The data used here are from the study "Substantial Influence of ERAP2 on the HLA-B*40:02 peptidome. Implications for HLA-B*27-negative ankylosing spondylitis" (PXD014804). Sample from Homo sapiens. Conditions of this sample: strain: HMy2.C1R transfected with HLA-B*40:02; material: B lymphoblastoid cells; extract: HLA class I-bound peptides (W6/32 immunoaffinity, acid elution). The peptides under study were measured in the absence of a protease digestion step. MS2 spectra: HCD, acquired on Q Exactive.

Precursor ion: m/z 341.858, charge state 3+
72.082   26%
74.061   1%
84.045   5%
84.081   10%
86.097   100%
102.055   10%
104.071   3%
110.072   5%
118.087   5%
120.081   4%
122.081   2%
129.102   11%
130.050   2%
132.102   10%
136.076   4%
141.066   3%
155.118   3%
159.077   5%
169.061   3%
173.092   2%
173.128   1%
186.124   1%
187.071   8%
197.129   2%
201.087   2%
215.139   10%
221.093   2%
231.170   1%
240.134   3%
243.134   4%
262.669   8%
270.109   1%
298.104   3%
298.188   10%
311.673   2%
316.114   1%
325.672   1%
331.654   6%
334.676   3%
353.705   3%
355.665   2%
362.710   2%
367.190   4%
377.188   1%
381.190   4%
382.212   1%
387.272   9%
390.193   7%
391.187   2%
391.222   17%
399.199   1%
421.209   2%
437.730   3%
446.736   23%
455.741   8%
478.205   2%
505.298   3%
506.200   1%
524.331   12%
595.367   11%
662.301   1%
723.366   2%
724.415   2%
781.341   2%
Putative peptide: LEGEAHRVL [0.99]
Chemical formula: C44H74N14O14
Theoretical neutral mass: 1022.5509 Da
Matched intensity: 74%
Backbone bonds with an ion: 8 of 8
Protein match: Neutrophil cytosol factor 2 (NCF2, P19878)
Precursor neutral mass: 1022.552 Da
Order taken from the database: none
Fragment ions:
immonium V: 72.082
immonium E-H2O: 84.045
immonium L/I: 86.097
immonium E: 102.055
immonium H: 110.072
y(1): 132.102
internal-EG-CO: 159.077
internal-EG-H2O: 169.061
internal-EA-CO: 173.092
internal-EG: 187.071
internal-EA: 201.087
a(2): 215.139
y(2): 231.170
b(2): 243.134
y(4)^2: 262.669
internal-EGE-H2O: 298.104
y(5)^2: 298.188
internal-EGE: 316.114
y(6)-H2O^2: 353.705
y(6)^2: 362.710
y(7)-H2O^2: 382.212
y(3): 387.272
y(7)^2: 391.222
b(8)-H2O^2: 437.730
b(8)^2: 446.736
y(8)^2: 455.741
y(4): 524.331
y(5): 595.367
y(6): 724.415